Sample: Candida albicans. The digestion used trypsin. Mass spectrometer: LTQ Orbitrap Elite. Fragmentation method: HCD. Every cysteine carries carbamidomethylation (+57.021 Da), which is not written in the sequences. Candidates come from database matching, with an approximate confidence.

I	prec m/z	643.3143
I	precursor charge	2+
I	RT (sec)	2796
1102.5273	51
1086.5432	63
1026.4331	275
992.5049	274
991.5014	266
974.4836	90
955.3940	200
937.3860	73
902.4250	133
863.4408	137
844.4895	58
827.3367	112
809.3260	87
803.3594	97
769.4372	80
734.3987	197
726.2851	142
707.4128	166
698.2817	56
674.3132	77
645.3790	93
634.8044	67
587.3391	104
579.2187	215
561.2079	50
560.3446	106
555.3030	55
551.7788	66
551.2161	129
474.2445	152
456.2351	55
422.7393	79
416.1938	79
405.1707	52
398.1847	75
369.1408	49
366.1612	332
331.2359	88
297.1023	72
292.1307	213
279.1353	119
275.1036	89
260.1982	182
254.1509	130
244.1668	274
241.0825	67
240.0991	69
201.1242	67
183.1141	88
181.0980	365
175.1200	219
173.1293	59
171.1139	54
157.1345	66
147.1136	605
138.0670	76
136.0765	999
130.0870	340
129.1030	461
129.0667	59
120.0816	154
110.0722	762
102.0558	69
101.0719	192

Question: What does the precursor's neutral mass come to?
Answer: Subtract 1.00728 from the m/z and multiply the result by 2: 1284.614 Da.

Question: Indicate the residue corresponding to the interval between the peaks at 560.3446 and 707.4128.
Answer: Observed difference: 147.0682. Matching residue: phenylalanine (F). Residue mass: 147.0684.

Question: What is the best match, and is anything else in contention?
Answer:
1) [Gln->pyro-Glu]-QENSHFTQAIK	high, 99%

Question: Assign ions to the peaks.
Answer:
mz,ion
101.07,immonium Q
102.06,immonium E
110.07,immonium H
120.08,immonium F
129.10,y1-H2O
130.09,y1-NH3
147.11,y1
241.08,b2
260.20,y2
331.24,y3
405.17,b7-H2O++
422.74,y7++
560.34,y5
561.21,b5-H2O
579.22,b5
634.80,p-NH3++
707.41,y6
726.29,b6
809.33,b7-H2O
827.34,b7
937.39,b8-H2O
955.39,b8
1026.43,b9

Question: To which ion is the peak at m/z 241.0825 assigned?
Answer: m/z 241.0825 is due to b2, that is, the first 2 residues (QE), charge 1+.